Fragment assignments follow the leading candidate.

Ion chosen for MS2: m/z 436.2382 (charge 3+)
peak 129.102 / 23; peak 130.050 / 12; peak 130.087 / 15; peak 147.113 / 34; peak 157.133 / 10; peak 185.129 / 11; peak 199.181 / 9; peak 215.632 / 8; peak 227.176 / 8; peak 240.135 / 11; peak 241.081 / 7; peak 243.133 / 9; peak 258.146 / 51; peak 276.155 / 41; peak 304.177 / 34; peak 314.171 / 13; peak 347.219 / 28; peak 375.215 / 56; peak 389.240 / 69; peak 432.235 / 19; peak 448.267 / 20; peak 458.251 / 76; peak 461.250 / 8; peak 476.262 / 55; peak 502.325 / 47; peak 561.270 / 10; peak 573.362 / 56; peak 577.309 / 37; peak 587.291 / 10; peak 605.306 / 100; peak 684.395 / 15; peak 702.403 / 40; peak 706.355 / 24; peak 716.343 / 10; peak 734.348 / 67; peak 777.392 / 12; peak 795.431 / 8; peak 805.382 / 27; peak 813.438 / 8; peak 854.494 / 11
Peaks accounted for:
m/z 605.306: b5
m/z 458.251: b4-H2O
m/z 389.240: y3
m/z 734.348: b6
m/z 375.215: b3
m/z 573.362: y5
m/z 476.262: b4
m/z 258.146: y2-H2O
m/z 502.325: y4
m/z 276.155: y2
m/z 702.403: y6
m/z 577.309: a5
m/z 147.113: y1
m/z 304.177: b2
m/z 347.219: a3
m/z 805.382: b7
m/z 706.355: a6
m/z 129.102: y1-H2O
m/z 448.267: a4
m/z 130.087: y1-NH3
m/z 684.395: y6-H2O
m/z 314.171: internal-EAL
m/z 777.392: a7
m/z 185.129: internal-AL
m/z 587.291: b5-H2O
m/z 157.133: internal-AL-CO
m/z 716.343: b6-H2O
m/z 243.133: internal-LE
m/z 199.181: internal-LL-CO
m/z 227.176: internal-LL
m/z 813.438: y7-H2O
Candidate: RFATEEALLEK 99%
Elemental formula: C58H95N15O19
Calculated mass: 1305.6929 Da
Mass error: -0.1 ppm
Matched intensity: 91%
Precursor neutral mass: 1305.693 Da

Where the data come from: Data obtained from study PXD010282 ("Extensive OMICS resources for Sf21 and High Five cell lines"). Species listed for the study: Spodoptera frugiperda and Trichoplusia ni. Experimental condition: strain: High Five; material: cells; extract: tryptic peptides, high pH reversed-phase prefractionated; method: MaxQuant Andromeda peak list, HCD FTMS. The proteins had been digested by trypsin. These are deconvoluted peaks, so an ion of higher charge, the precursor included, can appear at its 1+ m/z.